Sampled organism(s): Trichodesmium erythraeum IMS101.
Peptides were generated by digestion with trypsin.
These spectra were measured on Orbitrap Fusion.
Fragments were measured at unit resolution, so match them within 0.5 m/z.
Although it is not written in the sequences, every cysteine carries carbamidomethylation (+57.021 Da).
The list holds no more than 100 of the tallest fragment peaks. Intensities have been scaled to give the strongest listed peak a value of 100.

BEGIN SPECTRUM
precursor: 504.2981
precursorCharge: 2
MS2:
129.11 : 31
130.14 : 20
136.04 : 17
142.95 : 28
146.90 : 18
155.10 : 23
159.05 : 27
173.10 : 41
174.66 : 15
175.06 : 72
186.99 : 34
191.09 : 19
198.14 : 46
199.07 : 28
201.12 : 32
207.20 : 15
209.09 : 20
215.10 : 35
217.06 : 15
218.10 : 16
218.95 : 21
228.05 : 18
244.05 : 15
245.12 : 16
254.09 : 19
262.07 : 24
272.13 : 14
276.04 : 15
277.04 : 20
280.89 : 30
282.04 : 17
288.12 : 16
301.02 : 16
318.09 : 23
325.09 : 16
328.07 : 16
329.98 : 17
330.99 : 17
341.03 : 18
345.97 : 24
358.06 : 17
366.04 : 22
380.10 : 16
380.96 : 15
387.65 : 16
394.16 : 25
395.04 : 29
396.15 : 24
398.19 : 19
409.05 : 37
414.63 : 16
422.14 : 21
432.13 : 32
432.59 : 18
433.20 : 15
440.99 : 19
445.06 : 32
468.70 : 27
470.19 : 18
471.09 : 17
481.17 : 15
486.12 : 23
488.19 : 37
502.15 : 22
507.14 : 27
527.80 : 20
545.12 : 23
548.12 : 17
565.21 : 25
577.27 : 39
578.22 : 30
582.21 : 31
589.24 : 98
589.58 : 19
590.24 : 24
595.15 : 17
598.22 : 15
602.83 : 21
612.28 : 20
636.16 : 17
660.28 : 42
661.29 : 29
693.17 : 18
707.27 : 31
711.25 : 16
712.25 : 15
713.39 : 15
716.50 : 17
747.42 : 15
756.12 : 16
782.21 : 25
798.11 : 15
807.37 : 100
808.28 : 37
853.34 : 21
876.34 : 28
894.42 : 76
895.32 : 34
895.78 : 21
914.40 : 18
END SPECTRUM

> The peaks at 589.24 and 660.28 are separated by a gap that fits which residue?
Measured gap 71.04 versus residue mass 71.04: a match to alanine (A).

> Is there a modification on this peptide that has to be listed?
No modifications to list.

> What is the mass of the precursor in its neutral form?
1006.582 Da = 2 × (m/z − 1.00728).

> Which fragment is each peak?
a2 (173.10); y1 (175.06); b2 (201.12); y2-H2O (244.05); y2 (262.07); y4-H2O (470.19); y4 (488.19); b5-H2O (502.15); y5 (589.24); y6 (660.28); y7 (807.37); y7 iso1 (808.28); y8 (894.42); y8 iso1 (895.32)

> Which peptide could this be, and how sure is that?
ISFATIISR, probability 99%

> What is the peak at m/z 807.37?
m/z 807.37, ion y7, the last 7 residues (FATIISR), charge 1+.

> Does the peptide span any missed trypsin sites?
It has none.

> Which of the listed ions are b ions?
b2.